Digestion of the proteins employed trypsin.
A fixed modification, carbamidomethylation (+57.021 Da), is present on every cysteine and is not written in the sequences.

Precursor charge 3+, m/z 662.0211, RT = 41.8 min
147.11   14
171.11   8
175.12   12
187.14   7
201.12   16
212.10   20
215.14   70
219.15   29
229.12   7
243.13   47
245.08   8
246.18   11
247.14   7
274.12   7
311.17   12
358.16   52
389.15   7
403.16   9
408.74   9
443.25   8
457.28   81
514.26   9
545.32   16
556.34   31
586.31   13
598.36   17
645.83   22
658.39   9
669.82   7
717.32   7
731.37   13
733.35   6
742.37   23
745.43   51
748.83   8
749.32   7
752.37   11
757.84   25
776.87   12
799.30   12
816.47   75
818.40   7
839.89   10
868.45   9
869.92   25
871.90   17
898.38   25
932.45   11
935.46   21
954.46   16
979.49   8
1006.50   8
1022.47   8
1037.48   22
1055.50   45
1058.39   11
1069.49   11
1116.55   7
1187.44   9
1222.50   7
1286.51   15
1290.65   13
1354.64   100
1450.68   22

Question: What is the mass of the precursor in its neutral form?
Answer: Multiplying (m/z − 1.00728) by 3 gives a neutral mass of 1983.041 Da.

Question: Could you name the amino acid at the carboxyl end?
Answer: The residue is arginine (R).

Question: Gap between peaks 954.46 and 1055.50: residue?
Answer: A gap of 101.04 fits threonine (T), residue mass 101.05.

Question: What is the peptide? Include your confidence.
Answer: LDLREDPDTIASLNQKR [99%]

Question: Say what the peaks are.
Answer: 175.12 (y1), 201.12 (a2), 229.12 (b2), 408.74 (y7(2+)), 545.32 (y4), 742.37 (b6), 745.43 (y6), 816.47 (y7), 954.46 (b8), 1037.48 (b9-18), 1055.50 (b9)
Probable second peptide in the scan: LEDLCPSTHNM(+15.99)DVPNVK [z=3] - 147.11 (y1), 243.13 (b2), 246.18 (y2), 358.16 (b3), 457.28 (y4), 556.34 (y5), 932.45 (y8), 1354.64 (y12)